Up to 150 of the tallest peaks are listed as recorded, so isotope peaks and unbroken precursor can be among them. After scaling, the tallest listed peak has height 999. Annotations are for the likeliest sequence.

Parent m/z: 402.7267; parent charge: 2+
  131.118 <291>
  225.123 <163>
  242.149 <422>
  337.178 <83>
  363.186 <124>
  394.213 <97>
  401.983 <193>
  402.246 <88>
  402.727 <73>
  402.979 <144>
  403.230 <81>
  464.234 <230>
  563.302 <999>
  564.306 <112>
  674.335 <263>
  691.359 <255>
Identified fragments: y3 at 363.186, y4 at 464.234, y5 at 563.302, y6 at 691.359, b2 at 242.149, y6-17 at 674.335, y6-18(2+) at 337.178, b2-17 at 225.123, parent-17(2+) at 394.213, parent(2+) at 402.727, y5 iso1 at 564.306
Top candidate: LQVTSEK
Assignment confidence: 0.99
Close rivals: none
Mods: none | Calculated mass: 803.4389 Da | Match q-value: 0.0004 | From protein: cAMP-activated global transcriptional regulator CRP (crp, P0ACK0) | Position in protein: 125-131 | Taxon: Escherichia coli | Order taken from the database: S5-K7

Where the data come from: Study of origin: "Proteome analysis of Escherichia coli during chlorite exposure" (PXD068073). Sample: Escherichia coli. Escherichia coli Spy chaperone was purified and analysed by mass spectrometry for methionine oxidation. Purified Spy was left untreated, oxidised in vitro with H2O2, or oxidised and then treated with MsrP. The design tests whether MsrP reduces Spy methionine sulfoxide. Cleaved with trypsin. Instrument = Orbitrap Astral.